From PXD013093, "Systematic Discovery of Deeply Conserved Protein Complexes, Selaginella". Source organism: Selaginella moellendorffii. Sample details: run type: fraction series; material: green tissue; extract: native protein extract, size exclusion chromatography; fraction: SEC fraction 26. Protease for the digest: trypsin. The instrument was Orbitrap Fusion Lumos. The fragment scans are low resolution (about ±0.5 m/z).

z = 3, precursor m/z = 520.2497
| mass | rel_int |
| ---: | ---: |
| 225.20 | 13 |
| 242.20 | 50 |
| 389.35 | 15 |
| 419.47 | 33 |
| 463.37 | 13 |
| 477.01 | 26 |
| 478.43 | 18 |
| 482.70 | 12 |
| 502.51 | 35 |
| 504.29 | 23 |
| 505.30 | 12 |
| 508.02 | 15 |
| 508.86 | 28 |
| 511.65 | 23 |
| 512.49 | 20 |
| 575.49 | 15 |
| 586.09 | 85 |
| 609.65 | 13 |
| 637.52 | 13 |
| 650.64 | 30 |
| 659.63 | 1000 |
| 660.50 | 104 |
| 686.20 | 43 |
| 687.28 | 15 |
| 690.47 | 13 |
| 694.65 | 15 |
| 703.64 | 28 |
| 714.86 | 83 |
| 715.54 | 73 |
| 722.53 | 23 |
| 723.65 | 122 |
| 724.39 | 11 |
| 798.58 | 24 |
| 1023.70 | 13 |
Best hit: IQFFADFDGSFHK
Confidence: near certain, 99%
Molecular formula: C75H99N17O20
Theoretical neutral mass: 1557.7252 Da
Precursor mass error: +1.3 ppm
Intensity explained: 66%
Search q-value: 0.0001
Source protein: Glutaredoxin-dependent peroxiredoxin (SELMODRAFT_71806, D8QR01)
Location: 91-103
Measured neutral mass: 1557.727 Da
Residues whose order the peaks leave open: F4-D6, D8-K13
Explained peaks: 242.20: b2, 419.47: y7++, 586.09: y10++, 650.64: y11-H2O++, 659.63: y11++, 690.47: y6, 722.53: b6, 723.65: y12++